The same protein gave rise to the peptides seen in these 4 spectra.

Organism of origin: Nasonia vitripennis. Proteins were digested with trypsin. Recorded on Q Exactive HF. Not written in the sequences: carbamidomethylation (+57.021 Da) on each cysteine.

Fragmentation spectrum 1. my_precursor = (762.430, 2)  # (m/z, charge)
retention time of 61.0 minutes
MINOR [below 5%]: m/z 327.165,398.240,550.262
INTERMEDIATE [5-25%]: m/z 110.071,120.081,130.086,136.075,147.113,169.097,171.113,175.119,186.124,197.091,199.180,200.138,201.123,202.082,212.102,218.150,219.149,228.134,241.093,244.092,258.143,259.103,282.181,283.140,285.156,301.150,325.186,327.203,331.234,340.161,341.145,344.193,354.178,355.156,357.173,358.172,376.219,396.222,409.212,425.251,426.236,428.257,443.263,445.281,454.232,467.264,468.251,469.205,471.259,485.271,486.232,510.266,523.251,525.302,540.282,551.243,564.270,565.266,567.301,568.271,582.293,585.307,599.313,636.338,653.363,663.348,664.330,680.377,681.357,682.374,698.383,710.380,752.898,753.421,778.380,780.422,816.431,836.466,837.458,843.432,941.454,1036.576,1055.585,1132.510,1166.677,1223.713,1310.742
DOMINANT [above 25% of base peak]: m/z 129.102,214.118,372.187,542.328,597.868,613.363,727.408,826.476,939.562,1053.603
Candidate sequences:
  VNSGLNLVNAPNLAK (0.99)
Fragment annotation:
- 147.113: y1 +K
- 218.150: y2 +A
- 331.234: y3 +L
- 445.281: y4 +N
- 542.328: y5 +P
- 613.363: y6 +A
- 727.408: y7 +N
- 826.476: y8 +V
- 939.562: y9 +L
- 1053.603: y10 +N
- 1166.677: y11 +L
- 1223.713: y12 +G
- 1310.742: y13 +S
- 214.118: b2 +VN
- 301.150: b3 +S
- 358.172: b4 +G
- 471.259: b5 +L
- 698.383: b7 +NL
- 129.102: y1-H2O
- 130.086: y1-NH3
- 200.138: y2-H2O
- 201.123: y2-NH3
- 525.302: y5-NH3
- 710.380: y7-NH3
- 1036.576: y10-NH3
- 197.091: b2-NH3
- 283.140: b3-H2O
- 340.161: b4-H2O
- 341.145: b4-NH3
- 454.232: b5-NH3
- 568.271: b6-NH3
- 680.377: b7-H2O
- 681.357: b7-NH3
- 780.422: b8-NH3
- 186.124: a2
- 443.263: a5
- 753.421: precursor-H2O^2
- 169.097: internal AP
- 171.113: internal GL
- 202.082: internal NS
- 212.102: internal PN
- 228.134: internal LN
- 241.093: internal NSG-H2O
- 258.143: internal SGL
- 259.103: internal NSG
- 285.156: internal GLN
- 325.186: internal PNL
- 327.203: internal NLV
- 372.187: internal NSGL
- 396.222: internal APNL
- 398.240: internal GLNL

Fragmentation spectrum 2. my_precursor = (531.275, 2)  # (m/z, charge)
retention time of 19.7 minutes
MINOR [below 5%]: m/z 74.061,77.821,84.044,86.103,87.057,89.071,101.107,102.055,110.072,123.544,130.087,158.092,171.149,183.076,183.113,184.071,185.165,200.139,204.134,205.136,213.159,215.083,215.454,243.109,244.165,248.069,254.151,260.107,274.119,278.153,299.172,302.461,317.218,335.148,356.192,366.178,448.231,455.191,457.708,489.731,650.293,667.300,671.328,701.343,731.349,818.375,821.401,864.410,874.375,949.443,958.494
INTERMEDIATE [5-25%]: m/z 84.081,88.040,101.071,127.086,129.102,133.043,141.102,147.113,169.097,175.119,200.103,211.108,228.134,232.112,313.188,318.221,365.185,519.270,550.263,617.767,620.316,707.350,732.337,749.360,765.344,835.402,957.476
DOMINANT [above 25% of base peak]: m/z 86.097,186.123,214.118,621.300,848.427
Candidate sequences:
  NVVQAGQSMK (0.99)
Fragment annotation:
- 147.113: y1 +K
- 278.153: y2 +M
- 365.185: y3 +S
- 550.263: y5 +GQ
- 621.300: y6 +A
- 749.360: y7 +Q
- 848.427: y8 +V
- 214.118: b2 +NV
- 313.188: b3 +V
- 129.102: y1-H2O
- 130.087: y1-NH3
- 731.349: y7-H2O
- 732.337: y7-NH3
- 366.178: y7-H2O^2
- 87.057: a1
- 186.123: a2
- 200.103: internal QA
- 299.172: internal VQA
- 84.044: Q-NH3 immonium
- 84.081: K-NH3 immonium
- 101.071: Q immonium
- 101.107: K immonium
Probably co-isolated: INQSTAICR (2+, m/z 531.77): y1 175.119, b2 228.134, y2 335.148, b3 356.192, y3 448.231, y4 519.270, y5 620.316, y6 707.350, y7 835.402

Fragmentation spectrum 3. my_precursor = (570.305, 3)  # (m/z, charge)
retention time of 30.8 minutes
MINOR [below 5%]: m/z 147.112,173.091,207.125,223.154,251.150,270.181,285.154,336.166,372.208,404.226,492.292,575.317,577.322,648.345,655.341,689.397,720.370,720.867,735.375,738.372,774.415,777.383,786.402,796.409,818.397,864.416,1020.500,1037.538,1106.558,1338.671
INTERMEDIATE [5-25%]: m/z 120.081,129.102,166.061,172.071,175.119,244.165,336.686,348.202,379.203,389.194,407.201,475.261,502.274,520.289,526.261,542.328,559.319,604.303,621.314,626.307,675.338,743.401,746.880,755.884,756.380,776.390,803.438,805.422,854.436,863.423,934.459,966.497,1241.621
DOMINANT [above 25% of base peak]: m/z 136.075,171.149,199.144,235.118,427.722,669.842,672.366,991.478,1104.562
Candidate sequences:
  VVATPHLGASTAEAQTR (0.99)
Fragment annotation:
- 175.119: y1 +R
- 404.226: y3 +QT
- 475.261: y4 +A
- 604.303: y5 +E
- 675.338: y6 +A
- 776.390: y7 +T
- 863.423: y8 +S
- 934.459: y9 +A
- 991.478: y10 +G
- 1104.562: y11 +L
- 1241.621: y12 +H
- 621.314: y12^2
- 1338.671: y13 +P
- 669.842: y13^2
- 720.370: y14^2 +T
- 755.884: y15^2 +A
- 805.422: y16^2 +V
- 199.144: b2 +VV
- 270.181: b3 +A
- 746.880: y15-H2O^2
- 796.409: y16-H2O^2
- 171.149: a2
- 173.091: internal AT
- 207.125: internal PH-CO
- 223.154: internal HL-CO
- 235.118: internal PH
- 251.150: internal HL
- 336.166: internal TPH
- 348.202: internal PHL
- 407.201: internal ATPH
- 756.380: y15^2 isotope

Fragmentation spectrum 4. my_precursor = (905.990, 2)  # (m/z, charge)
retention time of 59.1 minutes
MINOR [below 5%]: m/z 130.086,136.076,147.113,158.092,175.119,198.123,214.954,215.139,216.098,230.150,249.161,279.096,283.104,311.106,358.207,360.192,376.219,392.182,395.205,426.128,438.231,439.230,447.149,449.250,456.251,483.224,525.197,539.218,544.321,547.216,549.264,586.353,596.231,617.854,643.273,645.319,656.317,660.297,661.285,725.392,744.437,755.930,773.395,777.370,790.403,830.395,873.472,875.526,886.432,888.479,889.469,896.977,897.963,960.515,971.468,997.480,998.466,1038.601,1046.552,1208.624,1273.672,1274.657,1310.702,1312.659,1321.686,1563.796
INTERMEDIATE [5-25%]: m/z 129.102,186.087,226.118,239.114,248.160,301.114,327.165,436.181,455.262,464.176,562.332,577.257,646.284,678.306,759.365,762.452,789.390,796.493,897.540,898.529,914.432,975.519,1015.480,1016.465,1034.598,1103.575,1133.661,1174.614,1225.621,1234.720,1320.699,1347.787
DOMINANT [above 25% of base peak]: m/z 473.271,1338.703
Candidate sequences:
  NADYITVHTPLIPQTK (0.99)
Fragment annotation:
- 147.113: y1 +K
- 248.160: y2 +T
- 376.219: y3 +Q
- 473.271: y4 +P
- 586.353: y5 +I
- 796.493: y7 +PL
- 897.540: y8 +T
- 1034.598: y9 +H
- 1133.661: y10 +V
- 1234.720: y11 +T
- 617.854: y11^2
- 1347.787: y12 +I
- 755.930: y13^2 +Y
- 186.087: b2 +NA
- 301.114: b3 +D
- 464.176: b4 +Y
- 577.257: b5 +I
- 678.306: b6 +T
- 777.370: b7 +V
- 914.432: b8 +H
- 1015.480: b9 +T
- 1225.621: b11 +PL
- 1338.703: b12 +I
- 1563.796: b14 +PQ
- 129.102: y1-H2O
- 130.086: y1-NH3
- 230.150: y2-H2O
- 358.207: y3-H2O
- 455.262: y4-H2O
- 456.251: y4-NH3
- 283.104: b3-H2O
- 447.149: b4-NH3
- 660.297: b6-H2O
- 661.285: b6-NH3
- 759.365: b7-H2O
- 997.480: b9-H2O
- 998.466: b9-NH3
- 1320.699: b12-H2O
- 1321.686: b12-NH3
- 773.395: b14-H2O^2
- 158.092: a2
- 436.181: a4
- 549.264: a5
- 1310.702: a12
- 896.977: precursor-H2O^2
- 198.123: internal PQ-CO
- 215.139: internal IT
- 226.118: internal PQ
- 239.114: internal HT
- 279.096: internal DY
- 327.165: internal PQT
- 439.230: internal TVHT
- 449.250: internal HTPL
- 136.076: Y immonium
Probably co-isolated: IDYM[Oxidation]VAGAGTGGTISGIGR (2+, m/z 906.45): y1 175.119, b3 392.182, b4 539.218, y11 975.519, y12 1046.552, y13 1103.575, y14 1174.614

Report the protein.
D-3-phosphoglycerate dehydrogenase (100116297, A0A7M7G255).

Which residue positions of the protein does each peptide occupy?
NVVQAGQSMK (119-128), NADYITVHTPLIPQTK (198-213), VVATPHLGASTAEAQTR (280-296), VNSGLNLVNAPNLAK (388-402).

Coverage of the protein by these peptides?
58 out of 511 residues (11%).